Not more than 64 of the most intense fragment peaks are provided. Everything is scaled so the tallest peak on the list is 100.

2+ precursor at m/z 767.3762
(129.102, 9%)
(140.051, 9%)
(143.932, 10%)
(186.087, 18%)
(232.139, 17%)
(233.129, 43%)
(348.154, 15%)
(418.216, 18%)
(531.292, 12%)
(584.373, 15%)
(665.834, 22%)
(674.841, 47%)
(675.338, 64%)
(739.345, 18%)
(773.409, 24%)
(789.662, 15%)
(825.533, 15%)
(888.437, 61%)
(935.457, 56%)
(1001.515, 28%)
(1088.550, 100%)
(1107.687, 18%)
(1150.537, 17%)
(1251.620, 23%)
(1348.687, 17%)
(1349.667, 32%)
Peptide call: ANPYSIDQNLWGR 99%
Chemical formula: C68H100N20O21
Monoisotopic mass: 1532.7372 Da
Precursor error: +0.4 ppm
Explained intensity: 63%
Protein match: Argininosuccinate synthase (argG, A0A0D8FSV4)
Protein positions: 170-182
Measured neutral mass: 1532.738 Da
Order not shown by the fragments: A1-N2, Q8-L10, G12-R13
Peak assignments: b2 at 186.087 | y2 at 232.139 | PYS internal at 348.154 | y3 at 418.216 | y11-18^2 at 665.834 | y11^2 at 674.841 | y11^2 iso1 at 675.338 | y6 at 773.409 | y7 at 888.437 | y8 at 1001.515 | y9 at 1088.550 | y10 at 1251.620 | y11 at 1348.687

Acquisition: Derived from Ferrimicrobium acidiphilum DSM 19497. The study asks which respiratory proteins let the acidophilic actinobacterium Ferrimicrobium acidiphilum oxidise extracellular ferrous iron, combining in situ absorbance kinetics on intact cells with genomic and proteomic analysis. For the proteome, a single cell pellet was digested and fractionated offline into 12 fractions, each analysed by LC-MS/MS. Digestion protease: trypsin. The spectra come from Orbitrap Fusion, and fragmentation was by HCD.